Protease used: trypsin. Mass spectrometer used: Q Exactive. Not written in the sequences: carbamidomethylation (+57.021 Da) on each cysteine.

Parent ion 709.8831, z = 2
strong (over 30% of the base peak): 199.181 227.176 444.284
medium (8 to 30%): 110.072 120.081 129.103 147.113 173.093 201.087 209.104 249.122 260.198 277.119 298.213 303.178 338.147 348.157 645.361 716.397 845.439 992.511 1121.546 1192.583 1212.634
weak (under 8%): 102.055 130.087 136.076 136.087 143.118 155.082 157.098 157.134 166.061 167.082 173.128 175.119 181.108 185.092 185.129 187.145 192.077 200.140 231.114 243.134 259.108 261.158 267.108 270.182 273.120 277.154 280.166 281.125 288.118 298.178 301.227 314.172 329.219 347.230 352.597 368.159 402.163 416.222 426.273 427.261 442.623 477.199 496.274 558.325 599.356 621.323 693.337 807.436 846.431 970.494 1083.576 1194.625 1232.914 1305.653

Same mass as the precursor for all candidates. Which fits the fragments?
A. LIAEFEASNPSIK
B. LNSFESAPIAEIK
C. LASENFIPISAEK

LIAEFEASNPSIK (A). In terms of matched b and y ions, the counts are 15 for A, 3 for B and 3 for C.

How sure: near certain
Assigned peaks: imm(E) (102.055) | imm(F) (120.081) | y1-H2O+ (129.103) | y1-NH3+ (130.087) | y1+ (147.113) | int. PS-CO (157.098) | int. IA-CO (157.134) | int. PS-H2O (167.082) | int. AE-CO (173.093) | int. PS (185.092) | int. IA (185.129) | a2+ (199.181) | int. AE (201.087) | b2+ (227.176) | int. EF-CO (249.122) | int. EF-H2O (259.108) | y2+ (260.198) | int. ASN (273.120) | int. EF (277.119) | int. PSI-H2O (280.166) | int. EAS (288.118) | int. PSI (298.178) | b3+ (298.213) | y6-H2O++ (314.172) | y3-H2O+ (329.219) | y3+ (347.230) | int. AEF (348.157) | int. EASN (402.163) | y4-H2O+ (426.273) | b4+ (427.261) | y4+ (444.284) | int. AEFE (477.199) | y5+ (558.325) | y6+ (645.361) | y7+ (716.397) | y8+ (845.439) | y9+ (992.511) | y10+ (1121.546) | y11+ (1192.583) | y12+ (1305.653)